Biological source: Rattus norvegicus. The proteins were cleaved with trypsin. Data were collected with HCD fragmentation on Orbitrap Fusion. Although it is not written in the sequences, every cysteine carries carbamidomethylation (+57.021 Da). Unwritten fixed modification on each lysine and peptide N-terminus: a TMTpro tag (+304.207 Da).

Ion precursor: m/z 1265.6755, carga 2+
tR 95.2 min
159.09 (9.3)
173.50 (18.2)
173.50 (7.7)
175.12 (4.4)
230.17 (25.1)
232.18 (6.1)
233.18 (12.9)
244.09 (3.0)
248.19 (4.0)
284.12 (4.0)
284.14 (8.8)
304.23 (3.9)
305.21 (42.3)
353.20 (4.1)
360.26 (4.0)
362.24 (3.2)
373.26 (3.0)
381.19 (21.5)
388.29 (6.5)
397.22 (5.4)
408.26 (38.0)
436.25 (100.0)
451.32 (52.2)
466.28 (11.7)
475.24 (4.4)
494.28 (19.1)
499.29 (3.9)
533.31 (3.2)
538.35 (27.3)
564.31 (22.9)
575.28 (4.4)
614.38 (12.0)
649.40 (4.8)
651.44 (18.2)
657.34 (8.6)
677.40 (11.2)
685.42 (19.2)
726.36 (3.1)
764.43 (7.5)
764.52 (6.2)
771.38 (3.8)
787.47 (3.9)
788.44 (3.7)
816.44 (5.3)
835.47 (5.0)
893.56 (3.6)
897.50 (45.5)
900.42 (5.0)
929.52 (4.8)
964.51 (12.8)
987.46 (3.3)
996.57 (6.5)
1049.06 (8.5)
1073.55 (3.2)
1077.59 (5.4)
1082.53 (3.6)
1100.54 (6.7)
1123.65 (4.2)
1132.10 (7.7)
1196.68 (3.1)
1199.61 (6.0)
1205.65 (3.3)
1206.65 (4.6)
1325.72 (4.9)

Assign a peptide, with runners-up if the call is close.
1. MQLSAELQSDTEEILSK (confidence 0.99)

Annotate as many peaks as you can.
intact tag at 305.21; a1 at 408.26; b1 at 436.25; y1 at 451.32; y2 at 538.35; b2 at 564.31; a3 at 649.40; y3 at 651.44; b3 at 677.40; b4 at 764.43; y4 at 764.52; b5 at 835.47; y5 at 893.56; b6 at 964.51; b7 at 1077.59; y7 at 1123.65; b8 at 1205.65; b8 iso1 at 1206.65; y9 at 1325.72

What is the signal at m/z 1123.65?
m/z 1123.65 is identified as y7, representing the last 7 residues (TEEILSK), charge 1+.

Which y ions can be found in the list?
y1, y2, y3, y4, y5, y7 and y9.

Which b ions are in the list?
b1, b2, b3, b4, b5, b6, b7 and b8.